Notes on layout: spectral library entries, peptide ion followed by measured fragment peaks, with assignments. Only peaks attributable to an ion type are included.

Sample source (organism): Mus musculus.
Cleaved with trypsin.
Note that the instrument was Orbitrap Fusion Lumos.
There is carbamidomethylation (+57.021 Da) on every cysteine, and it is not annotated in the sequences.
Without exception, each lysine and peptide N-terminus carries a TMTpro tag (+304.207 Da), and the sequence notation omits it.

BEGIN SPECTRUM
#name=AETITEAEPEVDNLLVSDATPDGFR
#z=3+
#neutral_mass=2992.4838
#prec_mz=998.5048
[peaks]
1149.602   97% "b8"
965.435   58% "y9"
949.522   48% "b6"
878.405   39% "y8"
820.477   49% "b5"
763.372   46% "y7"
719.430   59% "b4"
606.343   100% "b3"
591.290   58% "y5"
532.762   35% "y10²⁺"
379.211   95% "y3"
227.104   68% "int. EP"
102.056   52% "imm E"
END SPECTRUM
Confidence: almost certain

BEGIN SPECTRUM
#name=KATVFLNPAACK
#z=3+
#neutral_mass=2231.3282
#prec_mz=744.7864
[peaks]
1155.745   18% "b5"
1008.681   17% "b4"
964.522   12% "y6"
909.607   21% "b3"
850.482   82% "y5"
808.550   15% "b2"
753.431   36% "y4"
737.522   17% "b1"
691.935   62% "b7²⁺"
682.390   85% "y3"
634.921   31% "b6²⁺"
611.352   74% "y2"
578.375   94% "b5²⁺"
504.840   83% "b4²⁺"
455.306   68% "b3²⁺"
451.322   100% "y1"
425.748   15% "y5²⁺"
305.214   66% "cleaved tag"
212.105   11% "int. NP"
169.097   19% "int. PA"
141.103   25% "int. PA-CO"
120.081   22% "imm F"
END SPECTRUM
Confidence: almost certain